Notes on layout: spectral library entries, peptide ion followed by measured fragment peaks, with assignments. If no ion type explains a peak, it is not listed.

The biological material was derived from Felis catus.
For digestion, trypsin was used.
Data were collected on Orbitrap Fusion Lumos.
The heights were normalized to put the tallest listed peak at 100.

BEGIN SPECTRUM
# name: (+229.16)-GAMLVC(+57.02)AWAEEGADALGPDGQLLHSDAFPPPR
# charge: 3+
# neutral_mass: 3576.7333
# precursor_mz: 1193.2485
• {110.071, 13} "H immonium"
• {159.091, 33} "W immonium"
• {201.086, 10} "internal AE"
• {230.170, 15} "cleaved tag"
• {258.108, 9} "internal EGA"
• {352.197, 13} "y3-NH3"
• {358.227, 11} "b2"
• {369.223, 22} "y3"
• {373.133, 9} "internal EGAD"
• {449.249, 13} "y4-NH3"
• {466.276, 77} "y4"
• {489.268, 30} "b3"
• {559.787, 10} "y10-H2O++"
• {602.352, 47} "b4"
• {684.382, 35} "y6"
• {701.420, 55} "b5"
• {799.406, 9} "y7"
• {833.455, 14} "a6"
• {852.433, 12} "y16++"
• {861.450, 28} "b6"
• {886.440, 31} "y8"
• {904.491, 10} "a7"
• {932.486, 100} "b7"
• {1023.496, 45} "y9"
• {1090.570, 14} "a8"
• {1118.565, 32} "b8"
• {1136.575, 14} "y10"
• {1137.578, 17} "y10 isotope"
• {1189.602, 16} "b9"
• {1249.660, 22} "y11"
• {1318.636, 12} "b10"
• {1434.745, 17} "y13"
• {1447.688, 17} "b11"
END SPECTRUM
Posterior probability: 99%